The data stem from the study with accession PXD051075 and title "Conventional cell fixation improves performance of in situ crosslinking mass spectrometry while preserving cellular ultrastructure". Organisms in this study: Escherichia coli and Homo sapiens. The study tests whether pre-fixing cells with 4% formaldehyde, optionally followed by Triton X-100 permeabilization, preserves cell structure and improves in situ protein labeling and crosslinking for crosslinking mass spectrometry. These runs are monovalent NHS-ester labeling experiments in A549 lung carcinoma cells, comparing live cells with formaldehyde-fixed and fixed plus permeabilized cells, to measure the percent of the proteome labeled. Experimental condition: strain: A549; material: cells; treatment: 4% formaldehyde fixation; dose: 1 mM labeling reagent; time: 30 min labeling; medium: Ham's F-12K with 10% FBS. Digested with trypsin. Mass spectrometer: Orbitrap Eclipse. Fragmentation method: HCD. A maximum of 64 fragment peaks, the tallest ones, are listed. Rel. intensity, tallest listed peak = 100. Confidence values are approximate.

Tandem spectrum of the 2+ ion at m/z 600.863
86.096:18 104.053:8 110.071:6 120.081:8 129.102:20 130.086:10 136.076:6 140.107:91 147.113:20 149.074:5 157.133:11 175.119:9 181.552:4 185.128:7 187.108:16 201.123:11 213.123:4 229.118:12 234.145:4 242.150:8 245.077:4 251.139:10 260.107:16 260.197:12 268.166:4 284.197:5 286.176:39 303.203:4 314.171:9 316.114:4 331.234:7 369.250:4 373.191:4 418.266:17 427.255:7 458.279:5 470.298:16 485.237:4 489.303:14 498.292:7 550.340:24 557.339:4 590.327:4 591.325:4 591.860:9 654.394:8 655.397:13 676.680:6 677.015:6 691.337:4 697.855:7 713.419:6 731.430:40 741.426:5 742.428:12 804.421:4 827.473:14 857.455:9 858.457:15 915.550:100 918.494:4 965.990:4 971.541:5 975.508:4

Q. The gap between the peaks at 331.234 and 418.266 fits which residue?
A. The gap amounts to 87.032; the matching residue is serine (S) at residue mass 87.032.

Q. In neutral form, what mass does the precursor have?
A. The expression (m/z − 1.00728) × 2 evaluates to 1199.711 Da.

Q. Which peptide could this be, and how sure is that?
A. TK[+56.0262]K[+56.0262]ELASALK
Probability correct: 0.90

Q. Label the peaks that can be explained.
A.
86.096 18 immonium L/I
104.053 8 unknown
110.071 6 unknown
120.081 8 unknown
129.102 20 y1-H2O
130.086 10 y1-NH3
136.076 6 unknown
140.107 91 unknown
147.113 20 y1
149.074 5 unknown
157.133 11 internal LA-CO
175.119 9 unknown
181.552 4 unknown
185.128 7 internal LA
187.108 16 unknown
201.123 11 unknown
213.123 4 unknown
229.118 12 unknown
234.145 4 unknown
242.150 8 unknown
245.077 4 unknown
251.139 10 unknown
260.107 16 unknown
260.197 12 y2
268.166 4 b2-H2O
284.197 5 unknown
286.176 39 b2
303.203 4 unknown
314.171 9 internal K[+56.0262]E
316.114 4 unknown
331.234 7 y3
369.250 4 internal K[+56.0262]K[+56.0262]
373.191 4 unknown
418.266 17 y4
427.255 7 internal K[+56.0262]EL
458.279 5 y8++
470.298 16 b3
485.237 4 unknown
489.303 14 y5
498.292 7 internal K[+56.0262]K[+56.0262]E
550.340 24 y9++
557.339 4 unknown
590.327 4 unknown
591.325 4 unknown
591.860 9 p-H2O++
654.394 8 unknown
655.397 13 unknown
676.680 6 unknown
677.015 6 unknown
691.337 4 unknown
697.855 7 unknown
713.419 6 y7-H2O
731.430 40 y7
741.426 5 unknown
742.428 12 unknown
804.421 4 unknown
827.473 14 unknown
857.455 9 unknown
858.457 15 unknown
915.550 100 y8
918.494 4 unknown
965.990 4 unknown
971.541 5 unknown
975.508 4 unknown

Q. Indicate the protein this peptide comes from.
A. Annexin A2 (ANXA2, P07355, Homo sapiens), residues 79 to 88; number of other genes with the same peptide: 1.

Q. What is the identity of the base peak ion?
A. Identity of m/z 915.550: y8 - the last 8 residues (KELASALK), charge 1+.

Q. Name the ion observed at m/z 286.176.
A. m/z 286.176 is identified as b2, representing the first 2 residues (TK), charge 1+.

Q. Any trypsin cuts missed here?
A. Missed sites: 0.